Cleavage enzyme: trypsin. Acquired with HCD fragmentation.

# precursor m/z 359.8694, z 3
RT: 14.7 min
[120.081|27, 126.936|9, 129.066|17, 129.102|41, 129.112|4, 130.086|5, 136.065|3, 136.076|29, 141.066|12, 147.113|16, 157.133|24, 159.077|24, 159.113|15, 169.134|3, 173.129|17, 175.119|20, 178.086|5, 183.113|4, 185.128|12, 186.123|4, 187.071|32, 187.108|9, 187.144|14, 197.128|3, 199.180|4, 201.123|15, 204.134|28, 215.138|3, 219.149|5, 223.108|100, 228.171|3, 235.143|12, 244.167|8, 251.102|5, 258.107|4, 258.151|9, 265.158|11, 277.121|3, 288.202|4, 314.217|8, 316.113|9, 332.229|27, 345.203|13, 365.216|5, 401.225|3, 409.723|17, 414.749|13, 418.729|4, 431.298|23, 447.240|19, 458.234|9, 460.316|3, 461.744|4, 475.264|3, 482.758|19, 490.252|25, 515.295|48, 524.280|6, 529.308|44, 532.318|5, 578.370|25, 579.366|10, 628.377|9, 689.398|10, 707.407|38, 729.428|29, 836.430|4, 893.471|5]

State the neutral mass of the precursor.
1076.586 Da, from (m/z − 1.00728) × 3.

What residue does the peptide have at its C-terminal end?
The residue is lysine (K).

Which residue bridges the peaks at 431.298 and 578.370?
The spacing of 147.072 matches phenylalanine (F), whose residue mass is 147.068.

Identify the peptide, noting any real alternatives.
IAGEEFVKGK
Chance of being right: 99%

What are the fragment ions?
imm F	120.081
y(1)-H2O	129.102
y(1)-NH3	130.086
y(1)	147.113
a(2)	157.133
b(2)	185.128
y(2)-H2O	186.123
y(2)-NH3	187.108
y(2)	204.134
int(AGE)	258.107
y(3)-H2O	314.217
int(GEE)	316.113
y(3)	332.229
y(6)-H2O++	345.203
y(7)-H2O++	409.723
y(7)++	418.729
y(4)	431.298
y(8)++	447.240
y(9)++	482.758
y(5)	578.370
y(6)-H2O	689.398
y(6)	707.407
y(8)	893.471

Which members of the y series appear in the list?
y1, y2, y3, y4, y5, y6, y7, y8 and y9.

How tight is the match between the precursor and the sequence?
By calculation the m/z is 359.8695, which means an error of -0.2 ppm.

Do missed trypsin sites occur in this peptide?
1: after K8.